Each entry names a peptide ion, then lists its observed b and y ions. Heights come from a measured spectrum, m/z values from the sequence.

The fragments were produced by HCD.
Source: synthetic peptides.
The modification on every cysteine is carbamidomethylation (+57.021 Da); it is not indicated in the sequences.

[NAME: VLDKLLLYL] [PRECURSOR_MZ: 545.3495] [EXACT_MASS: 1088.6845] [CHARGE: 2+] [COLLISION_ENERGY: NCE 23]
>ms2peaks
  mz:132.102 ab:34 "y1"
  mz:213.160 ab:25 "b2"
  mz:295.165 ab:66 "y2"
  mz:328.187 ab:2 "b3"
  mz:398.271 ab:6 "b7 2+"
  mz:408.249 ab:7 "y3"
  mz:456.282 ab:2 "b4"
  mz:479.802 ab:16 "b8 2+"
  mz:495.815 ab:1 "y8 2+"
  mz:521.333 ab:2 "y4"
  mz:569.366 ab:5 "b5"
  mz:634.417 ab:1 "y5"
  mz:682.450 ab:23 "b6"
  mz:762.512 ab:3 "y6"
  mz:795.534 ab:100 "b7"
  mz:877.539 ab:60 "y7"
  mz:958.597 ab:51 "b8"
  mz:990.623 ab:14 "y8"

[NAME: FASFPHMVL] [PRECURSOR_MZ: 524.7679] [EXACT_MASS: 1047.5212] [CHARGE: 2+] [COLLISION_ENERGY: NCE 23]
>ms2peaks
  mz:132.102 ab:18 "y1"
  mz:219.113 ab:69 "b2"
  mz:231.170 ab:6 "y2"
  mz:306.145 ab:13 "b3"
  mz:344.166 ab:3 "b6 2+"
  mz:362.211 ab:2 "y3"
  mz:409.686 ab:10 "b7 2+"
  mz:415.715 ab:5 "y7 2+"
  mz:459.221 ab:15 "b8 2+"
  mz:499.270 ab:4 "y4"
  mz:596.323 ab:44 "y5"
  mz:687.325 ab:2 "b6"
  mz:743.391 ab:14 "y6"
  mz:818.365 ab:5 "b7"
  mz:830.423 ab:100 "y7"
  mz:901.460 ab:23 "y8"
  mz:917.434 ab:10 "b8"

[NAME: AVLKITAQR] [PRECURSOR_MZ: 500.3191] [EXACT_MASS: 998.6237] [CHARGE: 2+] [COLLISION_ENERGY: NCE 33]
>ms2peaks
  mz:171.113 ab:24 "b2"
  mz:175.119 ab:16 "y1"
  mz:284.197 ab:6 "b3"
  mz:303.178 ab:2 "y2"
  mz:358.724 ab:20 "y6 2+"
  mz:374.215 ab:6 "y3"
  mz:412.292 ab:2 "b4"
  mz:415.266 ab:24 "y7 2+"
  mz:464.801 ab:5 "y8 2+"
  mz:475.262 ab:49 "y4"
  mz:525.376 ab:5 "b5"
  mz:588.346 ab:100 "y5"
  mz:716.441 ab:50 "y6"
  mz:829.525 ab:39 "y7"

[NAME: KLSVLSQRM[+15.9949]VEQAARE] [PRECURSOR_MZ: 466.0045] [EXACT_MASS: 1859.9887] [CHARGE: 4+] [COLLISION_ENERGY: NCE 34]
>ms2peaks
  mz:148.060 ab:100 "y1"
  mz:223.622 ab:3 "y4 2+"
  mz:242.186 ab:16 "b2"
  mz:271.189 ab:3 "b5 2+"
  mz:287.651 ab:2 "y5 2+"
  mz:304.162 ab:13 "y2"
  mz:304.859 ab:1 "b8 3+"
  mz:314.705 ab:3 "b6 2+"
  mz:329.218 ab:7 "b3"
  mz:353.871 ab:2 "b9 3+"
  mz:375.199 ab:62 "y3"
  mz:428.287 ab:70 "b4"
  mz:446.236 ab:97 "y4"
  mz:456.785 ab:12 "b8 2+"
  mz:530.303 ab:35 "b9 2+"
  mz:541.371 ab:16 "b5"
  mz:553.275 ab:5 "y9 2+"
  mz:574.294 ab:75 "y5"
  mz:578.305 ab:3 "y15 3+"
  mz:579.837 ab:25 "b10 2+"
  mz:617.304 ab:6 "y10 2+"
  mz:628.403 ab:9 "b6"
  mz:644.358 ab:16 "b11 2+"
  mz:660.820 ab:15 "y11 2+"
  mz:703.337 ab:6 "y6"
  mz:708.387 ab:3 "b12 2+"
  mz:717.362 ab:2 "y12 2+"
  mz:756.461 ab:2 "b7"
  mz:802.405 ab:2 "y7"

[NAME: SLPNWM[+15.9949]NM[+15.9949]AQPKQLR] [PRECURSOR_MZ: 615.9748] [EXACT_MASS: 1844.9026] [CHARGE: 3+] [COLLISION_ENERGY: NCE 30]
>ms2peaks
  mz:175.119 ab:15 "y1"
  mz:201.123 ab:30 "b2"
  mz:288.203 ab:4 "y2"
  mz:321.208 ab:21 "y5 2+"
  mz:416.262 ab:7 "y3"
  mz:551.295 ab:25 "y9 2+"
  mz:624.813 ab:35 "y10 2+"
  mz:641.409 ab:79 "y5"
  mz:717.853 ab:62 "y11 2+"
  mz:769.468 ab:6 "y6"
  mz:774.874 ab:45 "y12 2+"
  mz:823.401 ab:100 "y13 2+"
  mz:840.505 ab:7 "y7"
  mz:1101.583 ab:6 "y9"

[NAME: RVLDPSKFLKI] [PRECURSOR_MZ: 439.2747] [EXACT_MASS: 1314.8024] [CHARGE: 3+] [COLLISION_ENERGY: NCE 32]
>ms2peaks
  mz:132.102 ab:8 "y1"
  mz:242.648 ab:1 "b4 2+"
  mz:256.177 ab:5 "b2"
  mz:260.197 ab:10 "y2"
  mz:291.174 ab:1 "b5 2+"
  mz:324.726 ab:1 "y5 2+"
  mz:368.242 ab:1 "y6 2+"
  mz:369.261 ab:8 "b3"
  mz:373.281 ab:3 "y3"
  mz:416.768 ab:15 "y7 2+"
  mz:472.272 ab:5 "b8 2+"
  mz:484.288 ab:100 "b4"
  mz:520.349 ab:5 "y4"
  mz:528.814 ab:4 "b9 2+"
  mz:580.358 ab:1 "y10 2+"
  mz:581.341 ab:2 "b5"
  mz:592.861 ab:2 "b10 2+"
  mz:648.444 ab:5 "y5"
  mz:668.373 ab:9 "b6"
  mz:735.476 ab:6 "y6"
  mz:796.468 ab:4 "b7"
  mz:832.529 ab:1 "y7"
  mz:943.536 ab:2 "b8"
  mz:1056.620 ab:2 "b9"

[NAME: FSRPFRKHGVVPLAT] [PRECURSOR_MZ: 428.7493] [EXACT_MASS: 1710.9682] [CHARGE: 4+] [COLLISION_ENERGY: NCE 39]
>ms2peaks
  mz:120.066 ab:100 "y1"
  mz:191.103 ab:12 "y2"
  mz:235.108 ab:4 "b2"
  mz:371.874 ab:4 "b9 3+"
  mz:391.209 ab:19 "b3"
  mz:404.896 ab:14 "b10 3+"
  mz:437.919 ab:7 "b11 3+"
  mz:460.267 ab:6 "b7 2+"
  mz:461.279 ab:30 "y9 2+"
  mz:470.270 ab:2 "b12 3+"
  mz:528.796 ab:4 "b8 2+"
  mz:557.307 ab:26 "b9 2+"
  mz:606.841 ab:47 "b10 2+"
  mz:656.375 ab:25 "b11 2+"
  mz:704.902 ab:5 "b12 2+"
  mz:761.444 ab:3 "b13 2+"
  mz:791.431 ab:5 "b6"
  mz:919.526 ab:2 "b7"

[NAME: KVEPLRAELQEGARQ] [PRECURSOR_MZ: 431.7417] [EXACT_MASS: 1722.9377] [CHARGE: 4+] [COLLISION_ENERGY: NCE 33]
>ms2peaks
  mz:147.076 ab:14 "y1"
  mz:187.611 ab:1 "y3 2+"
  mz:216.122 ab:3 "y4 2+"
  mz:228.171 ab:5 "b2"
  mz:303.178 ab:19 "y2"
  mz:357.213 ab:6 "b3"
  mz:362.229 ab:2 "b6 2+"
  mz:374.215 ab:11 "y3"
  mz:397.748 ab:4 "b7 2+"
  mz:431.236 ab:100 "y4"
  mz:454.266 ab:5 "b4"
  mz:462.269 ab:45 "b8 2+"
  mz:518.811 ab:28 "b9 2+"
  mz:560.279 ab:31 "y5"
  mz:582.840 ab:6 "b10 2+"
  mz:675.872 ab:1 "b12 2+"
  mz:923.531 ab:4 "b8"
  mz:1036.615 ab:1 "b9"

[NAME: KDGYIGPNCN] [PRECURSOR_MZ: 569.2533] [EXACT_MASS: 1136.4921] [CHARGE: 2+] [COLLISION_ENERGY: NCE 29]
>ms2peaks
  mz:133.061 ab:34 "y1"
  mz:244.129 ab:22 "b2"
  mz:289.153 ab:1 "b5 2+"
  mz:293.091 ab:48 "y2"
  mz:301.151 ab:8 "b3"
  mz:317.663 ab:1 "b6 2+"
  mz:366.190 ab:1 "b7 2+"
  mz:407.134 ab:7 "y3"
  mz:423.211 ab:8 "b8 2+"
  mz:464.214 ab:21 "b4"
  mz:503.227 ab:16 "b9 2+"
  mz:504.187 ab:27 "y4"
  mz:561.209 ab:90 "y5"
  mz:577.298 ab:100 "b5"
  mz:634.320 ab:30 "b6"
  mz:674.293 ab:15 "y6"
  mz:731.372 ab:4 "b7"
  mz:837.356 ab:1 "y7"
  mz:845.415 ab:30 "b8"
  mz:1005.446 ab:15 "b9"

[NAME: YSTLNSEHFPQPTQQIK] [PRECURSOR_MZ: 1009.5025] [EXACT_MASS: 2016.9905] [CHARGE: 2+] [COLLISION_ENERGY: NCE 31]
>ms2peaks
  mz:147.113 ab:5 "y1"
  mz:260.197 ab:7 "y2"
  mz:388.255 ab:8 "y3"
  mz:516.314 ab:8 "y4"
  mz:714.414 ab:70 "y6"
  mz:833.931 ab:6 "y14 2+"
  mz:884.455 ab:8 "y15 2+"
  mz:932.411 ab:32 "b8"
  mz:939.526 ab:100 "y8"
  mz:1079.479 ab:47 "b9"
  mz:1086.594 ab:34 "y9"
  mz:1223.653 ab:17 "y10"
  mz:1304.591 ab:41 "b11"
  mz:1439.728 ab:6 "y12"

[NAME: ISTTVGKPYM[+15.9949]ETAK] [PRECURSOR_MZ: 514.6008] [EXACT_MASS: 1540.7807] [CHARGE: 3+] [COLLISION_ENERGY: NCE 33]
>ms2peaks
  mz:147.113 ab:16 "y1"
  mz:201.123 ab:36 "b2"
  mz:218.150 ab:8 "y2"
  mz:302.171 ab:2 "b3"
  mz:319.198 ab:9 "y3"
  mz:403.219 ab:1 "b4"
  mz:428.199 ab:19 "y7 2+"
  mz:448.240 ab:4 "y4"
  mz:492.247 ab:7 "y8 2+"
  mz:502.287 ab:1 "b5"
  mz:520.758 ab:34 "y9 2+"
  mz:570.292 ab:37 "y10 2+"
  mz:595.276 ab:5 "y5"
  mz:620.816 ab:37 "y11 2+"
  mz:662.826 ab:3 "b12 2+"
  mz:671.340 ab:43 "y12 2+"
  mz:714.856 ab:74 "y13 2+"
  mz:758.339 ab:5 "y6"
  mz:855.392 ab:100 "y7"
  mz:983.487 ab:5 "y8"
  mz:1040.508 ab:26 "y9"
  mz:1139.577 ab:5 "y10"
  mz:1240.624 ab:1 "y11"

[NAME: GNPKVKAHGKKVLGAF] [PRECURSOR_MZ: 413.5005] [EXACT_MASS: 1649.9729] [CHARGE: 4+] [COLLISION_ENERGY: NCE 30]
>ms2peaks
  mz:166.086 ab:100 "y1"
  mz:172.072 ab:25 "b2"
  mz:237.123 ab:7 "y2"
  mz:294.145 ab:1 "y3"
  mz:348.214 ab:1 "b7 2+"
  mz:407.229 ab:2 "y4"
  mz:410.258 ab:2 "y8 2+"
  mz:416.743 ab:1 "b8 2+"
  mz:461.626 ab:3 "y13 3+"
  mz:472.293 ab:2 "b14 3+"
  mz:478.787 ab:2 "y9 2+"
  mz:493.977 ab:69 "y14 3+"
  mz:495.972 ab:15 "b15 3+"
  mz:509.301 ab:1 "b10 2+"
  mz:514.306 ab:3 "y10 2+"
  mz:578.353 ab:5 "y11 2+"
  mz:627.888 ab:18 "y12 2+"
  mz:634.392 ab:2 "y6"
  mz:679.425 ab:1 "b13 2+"
  mz:691.935 ab:11 "y13 2+"
  mz:819.509 ab:3 "y8"